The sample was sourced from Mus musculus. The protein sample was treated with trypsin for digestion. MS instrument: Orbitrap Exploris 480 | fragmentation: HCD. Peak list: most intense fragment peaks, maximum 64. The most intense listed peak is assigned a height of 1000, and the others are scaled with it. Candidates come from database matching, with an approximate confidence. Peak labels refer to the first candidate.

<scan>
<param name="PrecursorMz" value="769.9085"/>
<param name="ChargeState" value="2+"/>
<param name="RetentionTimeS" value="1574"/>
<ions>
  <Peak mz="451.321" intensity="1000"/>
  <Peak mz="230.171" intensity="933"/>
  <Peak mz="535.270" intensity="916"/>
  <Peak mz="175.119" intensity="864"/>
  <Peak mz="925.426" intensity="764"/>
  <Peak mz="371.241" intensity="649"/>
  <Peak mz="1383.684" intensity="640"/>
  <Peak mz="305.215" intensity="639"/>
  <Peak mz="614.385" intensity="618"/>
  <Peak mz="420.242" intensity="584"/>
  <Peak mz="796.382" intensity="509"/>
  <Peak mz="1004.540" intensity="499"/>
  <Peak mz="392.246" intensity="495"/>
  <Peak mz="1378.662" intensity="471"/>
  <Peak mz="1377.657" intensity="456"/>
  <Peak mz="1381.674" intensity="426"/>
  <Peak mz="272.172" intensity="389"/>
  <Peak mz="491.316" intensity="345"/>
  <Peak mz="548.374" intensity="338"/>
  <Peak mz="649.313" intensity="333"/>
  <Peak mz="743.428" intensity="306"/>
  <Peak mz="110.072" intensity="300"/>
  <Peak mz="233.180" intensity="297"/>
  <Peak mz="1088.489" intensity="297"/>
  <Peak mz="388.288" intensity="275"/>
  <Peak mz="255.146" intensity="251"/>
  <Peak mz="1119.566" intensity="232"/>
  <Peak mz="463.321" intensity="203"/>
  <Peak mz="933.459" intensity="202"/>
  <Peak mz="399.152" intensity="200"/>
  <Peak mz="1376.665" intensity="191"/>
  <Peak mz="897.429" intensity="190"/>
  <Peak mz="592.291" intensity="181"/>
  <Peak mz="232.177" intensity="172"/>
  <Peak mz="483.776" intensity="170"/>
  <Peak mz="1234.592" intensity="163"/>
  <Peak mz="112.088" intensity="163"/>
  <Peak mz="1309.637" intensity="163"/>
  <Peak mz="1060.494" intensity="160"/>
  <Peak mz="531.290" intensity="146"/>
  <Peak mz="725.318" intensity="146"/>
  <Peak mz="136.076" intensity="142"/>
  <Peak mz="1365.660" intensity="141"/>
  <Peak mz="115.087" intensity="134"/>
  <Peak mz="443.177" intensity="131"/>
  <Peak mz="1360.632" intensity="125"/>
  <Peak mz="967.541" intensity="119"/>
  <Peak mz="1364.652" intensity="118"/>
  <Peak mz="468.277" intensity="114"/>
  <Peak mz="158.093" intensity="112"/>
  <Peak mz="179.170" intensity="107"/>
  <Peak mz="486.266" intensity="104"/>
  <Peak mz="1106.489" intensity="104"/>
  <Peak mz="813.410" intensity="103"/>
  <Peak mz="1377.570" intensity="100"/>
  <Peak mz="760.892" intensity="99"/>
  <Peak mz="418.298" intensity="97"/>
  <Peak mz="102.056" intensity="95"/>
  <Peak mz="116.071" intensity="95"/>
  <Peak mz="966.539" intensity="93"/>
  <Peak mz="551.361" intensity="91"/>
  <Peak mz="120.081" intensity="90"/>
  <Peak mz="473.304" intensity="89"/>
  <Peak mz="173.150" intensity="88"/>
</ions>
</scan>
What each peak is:
  451.321 y1
  535.270 b2
  925.426 b6
  305.215 whole tag
  614.385 y2
  420.242 b1
  796.382 b5
  1004.540 y6
  392.246 a1
  649.313 b4
  743.428 y3
  1088.489 b7
  1119.566 y7
  897.429 a6
  592.291 b3
  1060.494 a7
  136.076 Imm-Y
  102.056 Imm-E
  120.081 Imm-F
Leading candidate: [TMTpro]-DDGGFEYK[TMTpro]
Match probability: 0.99
Elemental formula: C57[13C]14H105N11[15N]4O22 | Error: +7.5 ppm | Cleavages seen: 7 of 7 | Protein match: Coatomer subunit gamma-2 (Copg2, Q9QXK3) | Location: 407-414 | Measured neutral mass: 1537.802 Da | Order taken from the database: none